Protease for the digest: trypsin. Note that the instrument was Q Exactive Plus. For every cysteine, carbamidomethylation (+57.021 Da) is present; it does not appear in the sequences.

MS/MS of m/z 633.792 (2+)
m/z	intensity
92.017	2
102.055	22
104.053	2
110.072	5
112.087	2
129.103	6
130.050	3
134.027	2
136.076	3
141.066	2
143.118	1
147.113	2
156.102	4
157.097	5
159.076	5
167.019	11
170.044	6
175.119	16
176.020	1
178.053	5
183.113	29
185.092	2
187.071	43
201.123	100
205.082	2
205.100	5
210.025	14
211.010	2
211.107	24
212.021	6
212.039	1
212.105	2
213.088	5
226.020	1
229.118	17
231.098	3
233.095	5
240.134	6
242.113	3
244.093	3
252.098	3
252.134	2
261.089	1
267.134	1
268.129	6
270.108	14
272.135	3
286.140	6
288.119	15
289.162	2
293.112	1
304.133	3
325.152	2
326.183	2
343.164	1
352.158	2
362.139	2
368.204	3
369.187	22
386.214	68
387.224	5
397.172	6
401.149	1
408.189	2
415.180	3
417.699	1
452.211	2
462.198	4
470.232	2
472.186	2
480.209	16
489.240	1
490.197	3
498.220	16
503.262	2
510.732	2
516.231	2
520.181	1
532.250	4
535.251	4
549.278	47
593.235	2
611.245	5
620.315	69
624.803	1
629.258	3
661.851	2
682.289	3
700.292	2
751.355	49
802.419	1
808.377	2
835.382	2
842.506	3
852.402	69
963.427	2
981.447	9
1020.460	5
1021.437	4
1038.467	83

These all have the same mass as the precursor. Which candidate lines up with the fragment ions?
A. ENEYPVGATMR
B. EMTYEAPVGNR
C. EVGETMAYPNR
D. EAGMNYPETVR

Result: C, EVGETMAYPNR.

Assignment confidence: 0.99
Explained peaks:
y1	175.119
y2	289.162
y3	386.214
y4	549.278
y5	620.315
y6	751.355
y7	852.402
y8	981.447
y9	1038.467
b2	229.118
b3	286.140
b4	415.180
b5	516.231
y2-NH3	272.135
y3-H2O	368.204
y3-NH3	369.187
y4-NH3	532.250
y7-NH3	835.382
y7-H2O++	417.699
y8-H2O	963.427
y9-H2O	1020.460
y9-NH3	1021.437
y9-H2O++	510.732
b2-H2O	211.107
b3-H2O	268.129
b4-H2O	397.172
b5-H2O	498.220
b6-H2O	629.258
b7-H2O	700.292
a1	102.055
a2	201.123
internal-VG-CO	129.103
internal-VG	157.097
internal-GE-CO	159.076
internal-GE	187.071
internal-TM-CO	205.100
internal-PN	212.105
internal-ET-H2O	213.088
internal-ET	231.098
internal-TM	233.095
internal-GET-H2O	270.108
internal-GET	288.119
internal-TMA	304.133
internal-ETM	362.139
imm M	104.053
imm R-NH3	112.087
imm Y	136.076